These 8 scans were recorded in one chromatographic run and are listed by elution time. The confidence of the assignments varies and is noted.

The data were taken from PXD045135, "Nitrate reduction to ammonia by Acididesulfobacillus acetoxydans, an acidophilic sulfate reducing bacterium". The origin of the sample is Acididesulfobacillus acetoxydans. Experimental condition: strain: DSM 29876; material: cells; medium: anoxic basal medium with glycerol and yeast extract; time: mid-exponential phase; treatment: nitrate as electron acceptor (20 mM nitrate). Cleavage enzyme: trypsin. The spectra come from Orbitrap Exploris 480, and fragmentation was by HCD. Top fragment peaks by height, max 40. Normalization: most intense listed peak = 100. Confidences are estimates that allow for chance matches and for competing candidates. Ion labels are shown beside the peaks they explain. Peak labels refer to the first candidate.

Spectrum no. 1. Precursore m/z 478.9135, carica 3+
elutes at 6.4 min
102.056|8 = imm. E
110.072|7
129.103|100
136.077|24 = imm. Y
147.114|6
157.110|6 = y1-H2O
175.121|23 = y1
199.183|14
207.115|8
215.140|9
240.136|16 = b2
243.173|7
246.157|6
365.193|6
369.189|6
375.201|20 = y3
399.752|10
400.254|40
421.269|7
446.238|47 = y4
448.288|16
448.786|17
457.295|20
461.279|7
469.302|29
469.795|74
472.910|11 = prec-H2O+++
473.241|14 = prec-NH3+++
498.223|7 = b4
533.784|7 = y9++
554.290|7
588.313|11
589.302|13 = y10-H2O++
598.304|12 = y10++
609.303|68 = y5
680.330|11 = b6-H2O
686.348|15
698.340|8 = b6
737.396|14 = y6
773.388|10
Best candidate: [Glu->pyro-Glu]-EKEETVKYAAER (prob. 55%)

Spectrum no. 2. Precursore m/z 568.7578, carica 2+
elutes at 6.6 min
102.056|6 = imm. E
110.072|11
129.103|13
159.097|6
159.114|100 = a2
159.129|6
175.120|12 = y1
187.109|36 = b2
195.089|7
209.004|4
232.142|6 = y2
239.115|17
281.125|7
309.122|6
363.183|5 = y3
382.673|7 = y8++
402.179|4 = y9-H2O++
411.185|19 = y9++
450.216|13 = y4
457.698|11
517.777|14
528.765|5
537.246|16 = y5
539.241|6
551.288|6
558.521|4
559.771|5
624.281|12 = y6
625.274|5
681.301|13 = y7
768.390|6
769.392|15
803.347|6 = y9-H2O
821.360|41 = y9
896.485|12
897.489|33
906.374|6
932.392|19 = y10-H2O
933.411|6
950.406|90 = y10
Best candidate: SVEGT[Dehydrated]GSSSMGR (prob. 90%)
Modifications: dehydration on T5 | Calculated mass: 1135.4928 Da | Matched intensity: 66% | Source protein: 4Fe-4S ferredoxin, iron-sulphur binding, conserved site (DEACI_1303, A0A8S0X498) | Species: Acididesulfobacillus acetoxydans | Stretches of unproven order: S1-V2

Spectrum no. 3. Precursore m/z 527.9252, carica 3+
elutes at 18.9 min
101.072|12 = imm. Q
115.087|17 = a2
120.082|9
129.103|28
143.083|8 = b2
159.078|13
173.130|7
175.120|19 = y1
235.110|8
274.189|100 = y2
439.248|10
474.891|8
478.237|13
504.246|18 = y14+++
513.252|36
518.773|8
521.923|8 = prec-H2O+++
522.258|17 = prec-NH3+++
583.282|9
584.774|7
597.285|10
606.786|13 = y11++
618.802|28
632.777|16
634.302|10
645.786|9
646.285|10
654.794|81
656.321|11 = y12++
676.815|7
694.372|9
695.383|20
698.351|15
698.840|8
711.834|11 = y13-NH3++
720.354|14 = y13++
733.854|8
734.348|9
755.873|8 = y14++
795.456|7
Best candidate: AAQVGVLTTANEDVR plus a calcium ion in place of two protons (+37.947 Da), site not determined (prob. 40%)

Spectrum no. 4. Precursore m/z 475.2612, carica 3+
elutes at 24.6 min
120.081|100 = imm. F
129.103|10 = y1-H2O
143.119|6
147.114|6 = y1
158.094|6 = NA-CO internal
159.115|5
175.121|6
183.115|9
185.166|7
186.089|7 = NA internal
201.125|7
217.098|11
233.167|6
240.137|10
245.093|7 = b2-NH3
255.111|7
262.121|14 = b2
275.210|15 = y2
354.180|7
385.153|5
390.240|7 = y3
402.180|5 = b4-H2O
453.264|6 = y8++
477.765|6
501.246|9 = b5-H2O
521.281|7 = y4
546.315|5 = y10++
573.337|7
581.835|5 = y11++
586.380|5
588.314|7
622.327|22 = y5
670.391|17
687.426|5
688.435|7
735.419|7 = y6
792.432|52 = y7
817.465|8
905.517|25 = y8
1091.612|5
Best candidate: FNASVIGLTMDKK (prob. 99%)
Modifications: none | Calculated mass: 1422.7541 Da | Matched intensity: 67% | Source protein: Dihydropteroate synthase, DHPS (DEACI_1300, A0A8S0XC08) | Species: Acididesulfobacillus acetoxydans | Stretches of unproven order: F1-N2, S4-V5

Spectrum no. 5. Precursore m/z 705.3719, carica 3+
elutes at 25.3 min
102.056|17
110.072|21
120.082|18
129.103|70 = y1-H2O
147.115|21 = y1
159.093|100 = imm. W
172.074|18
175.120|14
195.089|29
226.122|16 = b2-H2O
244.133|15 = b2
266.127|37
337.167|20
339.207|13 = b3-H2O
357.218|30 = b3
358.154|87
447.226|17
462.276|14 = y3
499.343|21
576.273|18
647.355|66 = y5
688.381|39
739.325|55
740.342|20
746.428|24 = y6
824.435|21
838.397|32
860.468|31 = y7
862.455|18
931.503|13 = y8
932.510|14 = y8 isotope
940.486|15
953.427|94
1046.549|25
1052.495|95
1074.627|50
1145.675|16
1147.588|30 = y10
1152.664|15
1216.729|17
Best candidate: DKLPNGQTLTDANVGQW[Oxidation]IK (prob. 75%)

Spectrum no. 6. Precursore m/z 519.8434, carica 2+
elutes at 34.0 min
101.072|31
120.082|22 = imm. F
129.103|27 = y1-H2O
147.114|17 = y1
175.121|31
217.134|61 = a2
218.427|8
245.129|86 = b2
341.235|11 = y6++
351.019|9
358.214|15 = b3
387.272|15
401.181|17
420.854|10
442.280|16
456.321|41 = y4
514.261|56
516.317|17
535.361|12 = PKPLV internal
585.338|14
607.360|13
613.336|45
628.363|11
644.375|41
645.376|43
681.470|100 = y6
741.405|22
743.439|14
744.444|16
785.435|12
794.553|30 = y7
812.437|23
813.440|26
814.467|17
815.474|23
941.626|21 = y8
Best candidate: PFLPKPLVK (prob. 99%)
Modifications: none | Calculated mass: 1037.6637 Da | Matched intensity: 45% | Source protein: Probable glycine dehydrogenase (decarboxylating) subunit 2 (gcvPB, A0A8S0X104) | Species: Acididesulfobacillus acetoxydans | Stretches of unproven order: P4-K5, P6-V8

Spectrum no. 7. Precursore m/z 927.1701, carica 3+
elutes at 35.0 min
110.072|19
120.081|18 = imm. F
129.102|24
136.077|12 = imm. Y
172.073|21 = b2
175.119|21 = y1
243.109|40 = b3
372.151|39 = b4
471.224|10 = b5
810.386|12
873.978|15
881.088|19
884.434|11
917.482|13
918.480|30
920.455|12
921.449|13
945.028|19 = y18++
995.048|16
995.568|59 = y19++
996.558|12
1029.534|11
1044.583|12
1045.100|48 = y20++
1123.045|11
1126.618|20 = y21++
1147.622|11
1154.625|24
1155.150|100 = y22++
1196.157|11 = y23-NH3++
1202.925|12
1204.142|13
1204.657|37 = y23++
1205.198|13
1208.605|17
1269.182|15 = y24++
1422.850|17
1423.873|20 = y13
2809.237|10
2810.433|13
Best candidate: NGAEVGYVTSGSFSPTLNKN[Deamidated]IALALVR (prob. 45%); or NGAEVGYVTSGSFSPTLN[Deamidated]KNIALALVR (prob. 40%)
The site of the modification is ambiguous.

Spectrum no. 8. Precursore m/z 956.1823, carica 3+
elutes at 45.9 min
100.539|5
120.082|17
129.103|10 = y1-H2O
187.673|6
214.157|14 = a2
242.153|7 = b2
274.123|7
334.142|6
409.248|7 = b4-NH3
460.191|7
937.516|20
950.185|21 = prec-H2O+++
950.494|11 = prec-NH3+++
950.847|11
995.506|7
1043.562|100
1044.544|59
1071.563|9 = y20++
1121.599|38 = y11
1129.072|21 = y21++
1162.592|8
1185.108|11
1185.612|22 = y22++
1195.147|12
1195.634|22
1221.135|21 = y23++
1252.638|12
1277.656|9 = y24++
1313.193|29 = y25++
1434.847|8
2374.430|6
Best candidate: QIALAIDTAATELYRDGIYN[Deamidated]LAGEGVK (prob. 35%)